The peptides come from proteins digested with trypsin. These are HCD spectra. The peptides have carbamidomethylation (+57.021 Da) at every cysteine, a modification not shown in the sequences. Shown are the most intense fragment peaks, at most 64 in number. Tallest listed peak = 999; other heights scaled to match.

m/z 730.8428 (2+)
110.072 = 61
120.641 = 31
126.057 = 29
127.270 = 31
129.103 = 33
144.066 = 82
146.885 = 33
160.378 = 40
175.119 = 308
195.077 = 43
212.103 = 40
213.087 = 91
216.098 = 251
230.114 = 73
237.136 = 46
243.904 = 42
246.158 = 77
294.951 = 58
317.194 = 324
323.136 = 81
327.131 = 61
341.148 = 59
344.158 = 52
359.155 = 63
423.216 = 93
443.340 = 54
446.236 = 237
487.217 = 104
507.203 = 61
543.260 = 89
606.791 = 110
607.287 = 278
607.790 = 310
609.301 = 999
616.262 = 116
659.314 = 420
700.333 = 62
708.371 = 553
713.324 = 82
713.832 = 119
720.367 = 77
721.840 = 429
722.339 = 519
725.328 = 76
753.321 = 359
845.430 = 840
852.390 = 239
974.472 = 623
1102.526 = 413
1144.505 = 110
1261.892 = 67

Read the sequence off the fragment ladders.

The precursor at m/z 730.8428 with charge 2+ has a neutral mass of 1459.671 Da.

For the y series, read from the C-terminus and start from water plus a proton (19.018):
y1 175.119: +156.101 = R
y2 246.158: +71.039 = A
y3 317.194: +71.036 = A
y4 446.236: +129.042 = E
y5 609.301: +163.065 = Y
y6 708.371: +99.070 = V
y7 845.430: +137.059 = H
y8 974.472: +129.042 = E
y9 1102.526: +128.054 = Q
Difference between MH+ and the last y ion: 358.15 = an unread stretch

From a start of one proton (1.007), the b ions read from the N-terminal end:
b1 144.066: +143.059 = T with the terminal +42.01
b3 359.155: +215.089 = possibly N + T, or Q + S
b4 487.217: +128.062 = Q
b5 616.262: +129.045 = E
b6 753.321: +137.059 = H
b7 852.390: +99.069 = V
b9 1144.505: +292.115 = possibly E + Y
MH+ minus water minus the last b ion: 298.16 = an unread stretch

Sequence with mass gaps: [+42.0106]-T<215.089>QEHVYEAAR.

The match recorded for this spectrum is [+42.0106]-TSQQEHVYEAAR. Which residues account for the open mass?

- SQ: calculated 215.091, observed 215.089
Whole peptide: calculated 1459.669 Da, measured 1459.671.

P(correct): 99%
Marked peaks: 609.30 [y5], 845.43 [y7], 974.47 [y8], 708.37 [y6], 722.34 [p-NH3++], 721.84 [p-H2O++], 659.31 [y11++], 1102.53 [y9], 753.32 [b6], 317.19 [y3], 607.79 [y10-NH3++ isotope], 175.12 [y1], 607.29 [y10-NH3++], 216.10 [internal-SQ], 852.39 [b7], 446.24 [y4], 616.26 [b5], 1144.51 [b9], 606.79 [y10-H2O++], 487.22 [b4], 423.22 [y7++], 213.09 [b2-H2O], 543.26 [y9-NH3++], 144.07 [b1], 246.16 [y2], 725.33 [a6], 359.16 [b3], 110.07 [immonium H], 341.15 [b3-H2O], 344.16 [internal-SQQ], 237.14 [internal-HV]